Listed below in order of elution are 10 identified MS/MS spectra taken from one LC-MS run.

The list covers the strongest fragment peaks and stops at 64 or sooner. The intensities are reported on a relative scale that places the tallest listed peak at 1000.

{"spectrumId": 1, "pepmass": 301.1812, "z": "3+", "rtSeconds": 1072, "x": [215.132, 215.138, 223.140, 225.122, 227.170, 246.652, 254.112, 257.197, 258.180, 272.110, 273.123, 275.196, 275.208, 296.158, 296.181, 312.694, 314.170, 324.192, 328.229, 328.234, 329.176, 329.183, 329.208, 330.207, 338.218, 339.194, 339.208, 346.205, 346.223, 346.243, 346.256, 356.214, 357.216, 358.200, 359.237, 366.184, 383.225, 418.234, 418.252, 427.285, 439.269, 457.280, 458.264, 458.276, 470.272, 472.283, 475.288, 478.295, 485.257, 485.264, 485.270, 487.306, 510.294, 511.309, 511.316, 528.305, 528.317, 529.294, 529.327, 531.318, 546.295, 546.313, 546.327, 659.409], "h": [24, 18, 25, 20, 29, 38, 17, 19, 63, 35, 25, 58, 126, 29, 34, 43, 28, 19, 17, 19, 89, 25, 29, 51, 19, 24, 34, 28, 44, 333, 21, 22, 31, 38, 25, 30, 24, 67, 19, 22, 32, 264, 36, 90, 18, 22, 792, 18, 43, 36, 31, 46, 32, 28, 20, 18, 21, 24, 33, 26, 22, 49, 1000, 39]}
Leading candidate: EILAEAKK (confidence 0.99)
Elemental formula: C40H72N10O13; Precursor mass error: -6.9 ppm; Observed mass: 900.522 Da
Marked peaks: 546.327: y5; 475.288: y4; 346.243: y3; 457.280: y4-H2O; 275.208: y2; 258.180: y2-NH3; 330.207: y6^2; 659.409: y6; 458.264: y4-NH3; 314.170: internal LAE; 329.183: internal EAK; 529.294: y5-NH3; 356.214: b3; 528.317: y5-H2O; 225.122: b2-H2O; 257.197: y2-H2O; 328.234: y3-H2O; 215.138: a2; 328.229: a3

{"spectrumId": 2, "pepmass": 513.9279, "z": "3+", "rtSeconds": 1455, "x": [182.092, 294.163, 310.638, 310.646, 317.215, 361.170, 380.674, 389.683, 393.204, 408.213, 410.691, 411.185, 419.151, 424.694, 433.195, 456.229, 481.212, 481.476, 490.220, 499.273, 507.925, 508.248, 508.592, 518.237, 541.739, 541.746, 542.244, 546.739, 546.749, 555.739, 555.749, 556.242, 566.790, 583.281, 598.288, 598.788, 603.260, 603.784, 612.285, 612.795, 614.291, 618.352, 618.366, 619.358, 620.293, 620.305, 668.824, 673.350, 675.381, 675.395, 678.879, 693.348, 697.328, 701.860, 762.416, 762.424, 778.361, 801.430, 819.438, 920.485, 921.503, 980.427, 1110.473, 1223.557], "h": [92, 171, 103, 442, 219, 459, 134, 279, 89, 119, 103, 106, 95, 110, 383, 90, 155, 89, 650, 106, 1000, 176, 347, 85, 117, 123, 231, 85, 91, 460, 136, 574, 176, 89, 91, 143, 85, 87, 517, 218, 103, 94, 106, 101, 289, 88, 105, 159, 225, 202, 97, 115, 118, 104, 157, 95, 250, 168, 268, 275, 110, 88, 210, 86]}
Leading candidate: HRNPDTGSGGMLLGK (confidence 0.99)
Elemental formula: C63H106N22O21S; Precursor mass error: -0.3 ppm; Observed mass: 1538.762 Da
Marked peaks: 507.925: precursor-H2O^3; 490.220: b10^2; 556.242: b11^2 M+1; 612.285: b12^2; 555.739: b11^2; 361.170: b6^2; 310.646: b5^2; 433.195: b8^2; 620.293: b5; 389.683: b7^2; 920.485: y10; 819.438: y9; 778.361: b7; 675.381: y7; 317.215: y3; 1110.473: b11; 508.248: precursor-NH3^3; 566.790: y12^2; 294.163: b2; 801.430: y9-H2O; 762.416: y8; 481.212: b10-H2O^2; 380.674: b7-H2O^2; 408.213: b3; 697.328: b14^2; 693.348: y14-NH3^2; 424.694: b8-NH3^2; 618.366: y6; 668.824: b13^2; 701.860: y14^2; 1223.557: b12; 603.260: b5-NH3; 546.739: b11-H2O^2

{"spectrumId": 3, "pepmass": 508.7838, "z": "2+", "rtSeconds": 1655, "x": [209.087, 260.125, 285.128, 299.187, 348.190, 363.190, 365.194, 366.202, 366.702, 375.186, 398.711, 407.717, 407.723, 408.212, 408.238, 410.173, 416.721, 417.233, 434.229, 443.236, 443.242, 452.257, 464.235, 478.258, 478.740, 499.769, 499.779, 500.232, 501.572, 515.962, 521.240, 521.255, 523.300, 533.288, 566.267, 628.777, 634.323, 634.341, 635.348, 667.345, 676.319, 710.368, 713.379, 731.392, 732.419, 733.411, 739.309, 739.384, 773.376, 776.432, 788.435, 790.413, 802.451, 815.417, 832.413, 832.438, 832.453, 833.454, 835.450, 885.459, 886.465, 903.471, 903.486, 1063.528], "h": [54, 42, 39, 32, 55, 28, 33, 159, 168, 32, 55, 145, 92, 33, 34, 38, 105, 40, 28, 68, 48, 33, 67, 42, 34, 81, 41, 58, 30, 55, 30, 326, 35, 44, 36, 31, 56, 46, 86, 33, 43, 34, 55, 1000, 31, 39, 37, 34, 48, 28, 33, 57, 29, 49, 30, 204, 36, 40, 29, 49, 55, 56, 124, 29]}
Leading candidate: IATPISATDK (confidence 0.99)
Elemental formula: C44H77N11O16; Precursor mass error: -1.9 ppm; Observed mass: 1015.553 Da
Marked peaks: 731.392: y7; 521.255: y5; 832.438: y8; 366.202: y7^2; 407.717: y8-H2O^2; 416.721: y8^2; 443.236: y9-H2O^2; 903.471: y9; 886.465: y9-NH3; 713.379: y7-H2O; 885.459: y9-H2O; 815.417: y8-NH3; 634.341: y6; 260.125: internal SAT; 499.779: precursor-H2O^2; 408.212: y8-NH3^2; 434.229: y4; 363.190: y3

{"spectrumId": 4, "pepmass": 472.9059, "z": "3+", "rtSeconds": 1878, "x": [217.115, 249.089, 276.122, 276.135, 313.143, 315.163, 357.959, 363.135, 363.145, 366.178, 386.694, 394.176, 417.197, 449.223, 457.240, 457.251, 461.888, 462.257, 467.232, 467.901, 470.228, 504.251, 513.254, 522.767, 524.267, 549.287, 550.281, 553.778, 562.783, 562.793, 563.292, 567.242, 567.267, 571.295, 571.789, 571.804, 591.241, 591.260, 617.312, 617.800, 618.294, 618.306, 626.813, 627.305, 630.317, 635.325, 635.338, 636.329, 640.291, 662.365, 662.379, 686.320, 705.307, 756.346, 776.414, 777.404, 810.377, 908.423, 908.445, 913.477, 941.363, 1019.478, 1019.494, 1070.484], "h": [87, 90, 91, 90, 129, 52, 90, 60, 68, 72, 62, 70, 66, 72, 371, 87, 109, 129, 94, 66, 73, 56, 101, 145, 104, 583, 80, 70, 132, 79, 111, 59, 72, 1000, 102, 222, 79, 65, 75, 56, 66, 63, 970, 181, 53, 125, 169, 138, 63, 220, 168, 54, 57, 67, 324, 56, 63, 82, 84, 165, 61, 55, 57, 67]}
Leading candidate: FQVEHNISDISK (confidence 0.99)
Elemental formula: C62H97N17O21; Precursor mass error: -6.1 ppm; Observed mass: 1415.696 Da
Marked peaks: 571.295: y10^2; 549.287: y5; 457.240: y8^2; 776.414: y7; 662.379: y6; 913.477: y8; 562.783: y10-NH3^2; 462.257: y4; 635.325: y11^2; 513.254: y9-NH3^2; 467.232: precursor-NH3^3; 276.135: b2; 217.115: y2-NH3; 366.178: internal VEH; 1070.484: b9; 504.251: b4

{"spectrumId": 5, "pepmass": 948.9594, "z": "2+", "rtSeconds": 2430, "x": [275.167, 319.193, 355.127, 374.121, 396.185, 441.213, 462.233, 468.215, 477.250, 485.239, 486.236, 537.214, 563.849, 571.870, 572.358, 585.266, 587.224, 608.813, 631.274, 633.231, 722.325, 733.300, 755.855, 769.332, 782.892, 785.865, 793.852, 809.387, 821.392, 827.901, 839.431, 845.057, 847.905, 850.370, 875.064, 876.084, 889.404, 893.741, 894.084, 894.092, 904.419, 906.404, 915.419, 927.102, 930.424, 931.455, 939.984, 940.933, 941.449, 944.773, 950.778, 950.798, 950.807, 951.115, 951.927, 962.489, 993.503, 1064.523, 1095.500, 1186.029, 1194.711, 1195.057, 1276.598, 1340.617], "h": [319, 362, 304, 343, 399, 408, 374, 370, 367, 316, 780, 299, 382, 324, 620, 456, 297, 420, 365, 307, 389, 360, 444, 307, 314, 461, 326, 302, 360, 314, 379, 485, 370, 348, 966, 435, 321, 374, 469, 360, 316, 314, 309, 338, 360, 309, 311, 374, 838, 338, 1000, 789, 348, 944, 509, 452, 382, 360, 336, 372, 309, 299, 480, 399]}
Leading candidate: EIGNAYGQATNMGLAMQK (confidence 0.90)
Elemental formula: C79H129N23O27S2; Precursor mass error: +9.1 ppm; Observed mass: 1895.904 Da
Marked peaks: 396.185: b4-H2O; 993.503: y9; 468.215: b5-NH3; 477.250: y4; 631.274: b6-NH3; 1064.523: y10; 275.167: y2; 485.239: b5; 904.419: b9; 827.901: y16^2

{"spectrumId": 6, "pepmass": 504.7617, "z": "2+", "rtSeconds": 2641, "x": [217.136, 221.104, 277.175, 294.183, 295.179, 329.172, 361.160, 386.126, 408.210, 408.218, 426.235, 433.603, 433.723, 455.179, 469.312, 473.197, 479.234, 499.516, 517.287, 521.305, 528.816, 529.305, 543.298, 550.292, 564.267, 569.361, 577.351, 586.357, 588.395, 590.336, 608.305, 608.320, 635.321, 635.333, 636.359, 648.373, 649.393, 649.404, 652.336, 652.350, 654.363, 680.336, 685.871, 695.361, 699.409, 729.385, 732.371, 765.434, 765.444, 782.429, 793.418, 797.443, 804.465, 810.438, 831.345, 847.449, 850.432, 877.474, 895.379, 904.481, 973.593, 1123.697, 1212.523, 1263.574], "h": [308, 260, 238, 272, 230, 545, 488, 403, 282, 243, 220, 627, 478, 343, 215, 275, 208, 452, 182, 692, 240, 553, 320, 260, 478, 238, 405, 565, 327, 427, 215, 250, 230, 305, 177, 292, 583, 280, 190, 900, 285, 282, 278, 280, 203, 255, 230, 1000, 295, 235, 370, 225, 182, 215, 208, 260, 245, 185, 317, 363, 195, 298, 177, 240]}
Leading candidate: DQLMINFK (confidence 0.98)
Elemental formula: C45H73N11O13S; Precursor mass error: -2.1 ppm; Observed mass: 1007.509 Da
Marked peaks: 765.434: y6; 652.350: y5; 521.305: y4; 294.183: y2; 408.218: y3; 635.321: y5-NH3

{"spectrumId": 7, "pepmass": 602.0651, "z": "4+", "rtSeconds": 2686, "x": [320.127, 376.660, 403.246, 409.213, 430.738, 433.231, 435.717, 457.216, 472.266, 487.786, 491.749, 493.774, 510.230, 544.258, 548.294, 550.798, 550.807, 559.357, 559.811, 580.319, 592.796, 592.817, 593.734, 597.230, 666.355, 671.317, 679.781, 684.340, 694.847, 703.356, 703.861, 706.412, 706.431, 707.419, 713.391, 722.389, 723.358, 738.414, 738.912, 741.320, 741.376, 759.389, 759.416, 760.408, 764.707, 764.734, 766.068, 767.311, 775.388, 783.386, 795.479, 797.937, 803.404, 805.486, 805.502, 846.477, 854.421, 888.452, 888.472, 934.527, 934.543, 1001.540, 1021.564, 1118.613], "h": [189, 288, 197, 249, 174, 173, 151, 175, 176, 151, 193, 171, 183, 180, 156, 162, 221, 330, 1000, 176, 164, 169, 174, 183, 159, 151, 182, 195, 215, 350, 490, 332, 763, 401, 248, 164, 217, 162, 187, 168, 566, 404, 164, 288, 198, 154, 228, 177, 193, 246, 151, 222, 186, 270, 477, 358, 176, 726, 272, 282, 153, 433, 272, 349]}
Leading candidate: LEGRPSTFIGNDPSEVFGNIKK (confidence 0.90)
Elemental formula: C107H169N29O34; Precursor mass error: -3.1 ppm; Observed mass: 2404.231 Da
Marked peaks: 559.811: y10^2; 706.431: y6; 888.452: b8; 741.376: b7; 1001.540: b9; 759.389: y14^2; 1118.613: y10; 559.357: y5; 1021.564: y9; 805.486: y7; 713.391: a7; 550.807: y10-H2O^2; 403.246: y7^2; 684.340: b13-NH3^2; 764.734: y21^3; 934.543: y8

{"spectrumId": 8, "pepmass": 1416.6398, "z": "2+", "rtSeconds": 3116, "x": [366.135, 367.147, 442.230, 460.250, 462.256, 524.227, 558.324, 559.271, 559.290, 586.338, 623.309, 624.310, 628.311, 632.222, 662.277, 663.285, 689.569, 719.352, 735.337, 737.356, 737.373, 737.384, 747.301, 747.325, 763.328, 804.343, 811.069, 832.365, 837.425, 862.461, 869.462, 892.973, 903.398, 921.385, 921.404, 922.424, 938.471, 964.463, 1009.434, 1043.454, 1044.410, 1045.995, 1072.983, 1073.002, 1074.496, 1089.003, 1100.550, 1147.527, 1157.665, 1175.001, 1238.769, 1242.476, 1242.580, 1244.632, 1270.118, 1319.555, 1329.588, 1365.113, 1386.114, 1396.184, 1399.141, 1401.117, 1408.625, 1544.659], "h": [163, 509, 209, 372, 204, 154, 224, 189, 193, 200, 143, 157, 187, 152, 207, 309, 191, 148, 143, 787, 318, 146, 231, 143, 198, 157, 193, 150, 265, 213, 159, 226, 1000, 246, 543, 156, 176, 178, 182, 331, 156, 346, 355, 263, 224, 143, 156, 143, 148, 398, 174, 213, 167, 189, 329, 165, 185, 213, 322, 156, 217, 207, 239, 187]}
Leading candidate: SDMSQLTSAPFYDTSTYTVNYPSTR (confidence 0.90)
Elemental formula: C123H182N30O45S; Precursor mass error: +1.9 ppm; Observed mass: 2831.265 Da
Marked peaks: 903.398: b9-H2O; 737.356: y6; 921.404: b9; 460.250: y4; 662.277: b6; 763.328: b7; 1544.659: b14; 1100.550: y9; 832.365: b8-H2O; 719.352: y6-H2O; 623.309: y5; 735.337: a7; 1147.527: b11-H2O

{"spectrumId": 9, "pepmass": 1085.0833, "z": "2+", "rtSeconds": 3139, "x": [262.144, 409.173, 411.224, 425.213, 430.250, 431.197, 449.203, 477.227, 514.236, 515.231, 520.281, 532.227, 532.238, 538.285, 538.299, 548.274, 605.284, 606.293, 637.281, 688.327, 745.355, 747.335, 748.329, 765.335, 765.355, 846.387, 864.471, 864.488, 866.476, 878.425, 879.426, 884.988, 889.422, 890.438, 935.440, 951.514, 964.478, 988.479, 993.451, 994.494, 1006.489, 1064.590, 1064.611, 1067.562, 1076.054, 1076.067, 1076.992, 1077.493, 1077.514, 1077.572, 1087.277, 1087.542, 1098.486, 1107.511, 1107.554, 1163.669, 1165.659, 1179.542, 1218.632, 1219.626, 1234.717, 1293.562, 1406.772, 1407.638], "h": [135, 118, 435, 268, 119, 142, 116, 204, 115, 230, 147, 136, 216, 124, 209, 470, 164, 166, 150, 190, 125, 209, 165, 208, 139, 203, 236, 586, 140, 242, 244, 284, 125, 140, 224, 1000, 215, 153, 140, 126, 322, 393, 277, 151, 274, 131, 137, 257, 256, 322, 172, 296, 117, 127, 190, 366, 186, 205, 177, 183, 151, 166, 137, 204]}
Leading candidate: LSEAFGTGTAAVISPVGSITYK (confidence 0.90)
Elemental formula: C98H157N23O32; Precursor mass error: +7.2 ppm; Observed mass: 2168.152 Da
Marked peaks: 951.514: y9; 864.488: y8; 548.274: b5; 411.224: y3; 1064.590: y10; 1163.669: y11; 1006.489: b11; 1087.542: b12-H2O; 884.988: y18^2; 935.440: b10; 846.387: b9-H2O; 688.327: b7-H2O; 1219.626: b13 M+1; 1218.632: b13; 605.284: b6; 988.479: b11-H2O; 1234.717: y12; 1406.772: y14; 1076.067: precursor-H2O^2; 745.355: b8-H2O

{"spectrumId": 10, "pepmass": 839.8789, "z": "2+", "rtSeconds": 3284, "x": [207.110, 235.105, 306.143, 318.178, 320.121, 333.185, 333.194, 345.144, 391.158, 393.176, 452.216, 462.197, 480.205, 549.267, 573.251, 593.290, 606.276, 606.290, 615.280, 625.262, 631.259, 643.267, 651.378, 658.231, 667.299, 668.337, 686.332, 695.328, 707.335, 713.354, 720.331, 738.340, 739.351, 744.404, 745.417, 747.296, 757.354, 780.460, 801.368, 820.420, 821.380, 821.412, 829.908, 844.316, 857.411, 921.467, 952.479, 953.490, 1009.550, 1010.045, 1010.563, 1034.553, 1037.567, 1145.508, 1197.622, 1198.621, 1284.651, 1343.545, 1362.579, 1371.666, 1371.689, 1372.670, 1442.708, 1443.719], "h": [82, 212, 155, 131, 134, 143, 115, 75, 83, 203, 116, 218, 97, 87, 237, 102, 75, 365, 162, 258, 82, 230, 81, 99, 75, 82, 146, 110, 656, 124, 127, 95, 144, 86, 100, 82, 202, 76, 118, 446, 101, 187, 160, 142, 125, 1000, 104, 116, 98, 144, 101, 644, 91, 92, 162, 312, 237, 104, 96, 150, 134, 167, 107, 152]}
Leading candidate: GIDATDLDSEQESWL (confidence 0.90)
Elemental formula: C71H107N17O30; Precursor mass error: +3.7 ppm; Observed mass: 1677.743 Da
Marked peaks: 573.251: b6; 686.332: b7; 318.178: y2; 801.368: b8; 1343.545: b13-H2O; 1145.508: b11; 668.337: b7-H2O

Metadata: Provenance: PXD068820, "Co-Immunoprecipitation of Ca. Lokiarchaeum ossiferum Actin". Biological source: Candidatus Lokiarchaeum ossiferum. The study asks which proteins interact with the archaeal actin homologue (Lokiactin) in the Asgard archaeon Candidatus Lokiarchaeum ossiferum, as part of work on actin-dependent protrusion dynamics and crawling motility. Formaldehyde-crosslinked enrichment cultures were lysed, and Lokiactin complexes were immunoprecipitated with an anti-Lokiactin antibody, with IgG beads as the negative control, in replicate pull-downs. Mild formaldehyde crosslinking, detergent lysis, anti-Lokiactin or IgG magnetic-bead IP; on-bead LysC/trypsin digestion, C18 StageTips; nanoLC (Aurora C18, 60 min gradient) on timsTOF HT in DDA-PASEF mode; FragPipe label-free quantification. Recorded for this sample: material: formaldehyde-crosslinked cell lysate; treatment: IgG beads (control); extract: immunoprecipitation, on-bead digest. Peptides were generated by digestion with trypsin. Mass spectrometer: timsTOF HT.